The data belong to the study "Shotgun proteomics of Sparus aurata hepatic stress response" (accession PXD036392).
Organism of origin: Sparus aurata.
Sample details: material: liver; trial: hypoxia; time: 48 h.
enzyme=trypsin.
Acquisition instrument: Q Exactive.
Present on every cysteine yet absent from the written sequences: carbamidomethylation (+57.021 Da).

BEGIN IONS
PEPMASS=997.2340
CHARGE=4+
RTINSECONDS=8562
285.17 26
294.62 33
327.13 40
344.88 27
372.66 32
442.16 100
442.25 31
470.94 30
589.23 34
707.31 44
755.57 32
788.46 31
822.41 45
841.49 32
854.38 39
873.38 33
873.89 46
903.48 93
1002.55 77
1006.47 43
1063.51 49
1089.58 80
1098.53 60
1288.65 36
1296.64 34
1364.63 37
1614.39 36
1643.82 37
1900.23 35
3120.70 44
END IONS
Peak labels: internal PNDD 442.16; y8+ 903.48; y10+ 1089.58; y9+ 1002.55; b21++ 1098.53; y15++ 822.41; b7+ 707.31; b19++ 1006.47; internal PND 327.13; b8+ 854.38; y15+ 1643.82; b12+ 1364.63; y7+ 788.46
Peptide matches:
* SGPNDHVFVYFTDHGAPGILAFPNDDLSVDDLQATIK | fairly high
Chemical formula: C180H265N45O58
Mass error: -2.5 ppm
Explained intensity: 55%
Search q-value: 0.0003
Protein match: Legumain (LGMN, A0A671XDK9)
Location: 143-179
Neutral mass: 3984.907 Da
Order not fixed by the main ion series: S1-V7, V9-T12, D13-I19, L20-A21, P23-L27, D31-K37